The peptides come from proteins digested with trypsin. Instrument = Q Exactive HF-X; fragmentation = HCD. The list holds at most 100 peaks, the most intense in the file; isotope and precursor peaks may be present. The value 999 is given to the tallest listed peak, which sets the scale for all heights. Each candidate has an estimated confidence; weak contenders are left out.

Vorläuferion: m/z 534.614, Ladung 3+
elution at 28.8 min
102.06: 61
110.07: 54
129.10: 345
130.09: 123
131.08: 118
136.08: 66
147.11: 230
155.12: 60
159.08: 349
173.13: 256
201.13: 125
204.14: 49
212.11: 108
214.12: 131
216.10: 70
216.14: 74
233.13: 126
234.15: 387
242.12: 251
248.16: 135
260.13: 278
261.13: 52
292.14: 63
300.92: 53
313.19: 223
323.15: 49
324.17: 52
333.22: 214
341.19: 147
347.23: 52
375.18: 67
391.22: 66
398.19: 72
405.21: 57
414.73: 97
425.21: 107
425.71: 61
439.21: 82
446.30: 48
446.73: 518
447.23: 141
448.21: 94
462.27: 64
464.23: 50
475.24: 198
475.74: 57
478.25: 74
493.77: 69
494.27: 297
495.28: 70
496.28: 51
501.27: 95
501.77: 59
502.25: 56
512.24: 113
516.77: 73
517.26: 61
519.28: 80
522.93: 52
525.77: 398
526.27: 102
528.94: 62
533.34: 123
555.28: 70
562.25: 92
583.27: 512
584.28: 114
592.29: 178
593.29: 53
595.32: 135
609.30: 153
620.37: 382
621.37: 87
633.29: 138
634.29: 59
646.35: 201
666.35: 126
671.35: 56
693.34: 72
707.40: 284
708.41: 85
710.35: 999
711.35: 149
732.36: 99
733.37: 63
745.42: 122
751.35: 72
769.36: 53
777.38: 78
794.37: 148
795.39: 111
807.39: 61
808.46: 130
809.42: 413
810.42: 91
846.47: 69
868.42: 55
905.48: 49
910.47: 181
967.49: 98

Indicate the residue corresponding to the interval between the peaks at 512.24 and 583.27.
Measured gap 71.03 versus residue mass 71.04: a match to alanine (A).

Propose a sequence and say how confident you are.
M[Oxidation]IHNAPNTSSSIVSK, probable, 90%

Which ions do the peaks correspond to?
110.07 [immonium H], 129.10 [y1-H2O], 130.09 [y1-NH3], 147.11 [y1], 216.14 [y2-H2O], 233.13 [a2], 234.15 [y2], 292.14 [b5(2+)], 323.15 [internal HNA], 333.22 [y3], 398.19 [b3], 439.21 [b8-H2O(2+)], 446.30 [y4], 448.21 [b8(2+)], 501.27 [y10-H2O(2+)], 512.24 [b4], 519.28 [b5-CH4SO], 528.94 [precursor-NH3(3+)], 555.28 [a5], 583.27 [b5], 584.28 [b5+i], 620.37 [y6], 621.37 [y6+i], 671.35 [y13(2+)], 707.40 [y7], 708.41 [y7+i], 794.37 [b7], 808.46 [y8], 905.48 [y9-NH3]
Probably mixed in: TGTVTM[Oxidation]DVTK, charge 2, m/z 534.77; its peaks: 159.08 [b2], 248.16 [y2], 260.13 [b3], 347.23 [y3], 609.30 [y5], 710.35 [y6], 809.42 [y7], 910.47 [y8], 967.49 [y9]